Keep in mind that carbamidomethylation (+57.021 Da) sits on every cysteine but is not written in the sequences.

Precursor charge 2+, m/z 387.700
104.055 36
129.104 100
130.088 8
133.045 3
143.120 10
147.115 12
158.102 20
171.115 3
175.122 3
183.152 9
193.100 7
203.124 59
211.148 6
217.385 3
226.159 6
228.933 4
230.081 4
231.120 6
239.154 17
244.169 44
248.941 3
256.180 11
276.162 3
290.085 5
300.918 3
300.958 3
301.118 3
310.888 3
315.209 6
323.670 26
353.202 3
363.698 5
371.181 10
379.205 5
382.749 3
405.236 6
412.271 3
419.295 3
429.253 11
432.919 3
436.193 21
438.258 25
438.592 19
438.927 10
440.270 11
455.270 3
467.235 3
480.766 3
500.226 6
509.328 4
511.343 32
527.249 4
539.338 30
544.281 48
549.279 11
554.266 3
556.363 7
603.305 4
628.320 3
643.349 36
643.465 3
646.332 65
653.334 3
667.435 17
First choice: MVDNAPK [almost certain]
Theoretical neutral mass: 773.3742 Da
Matched intensity: 45%
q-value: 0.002
Species: Brochothrix thermosphacta
Neutral mass: 773.385 Da
Order not fixed by the main ion series: none
Peaks accounted for: 129.104 y1-H2O+ | 203.124 a2+ | 544.281 y5+ | 244.169 y2+ | 104.055 Imm-M | 643.349 y6+ | 147.115 y1+ | 429.253 y4+ | 130.088 y1-NH3+ | 231.120 b2+ | 226.159 y2-H2O+ | 315.209 y3+ | 527.249 y5-NH3+ | 301.118 internal DNA

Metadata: The sample: material: bacterial cells; medium: meat simulation medium; time: exponential growth phase. Protein digestion was performed with trypsin. Mass spectrometer: Q Exactive HF-X. Fragmentation method: HCD.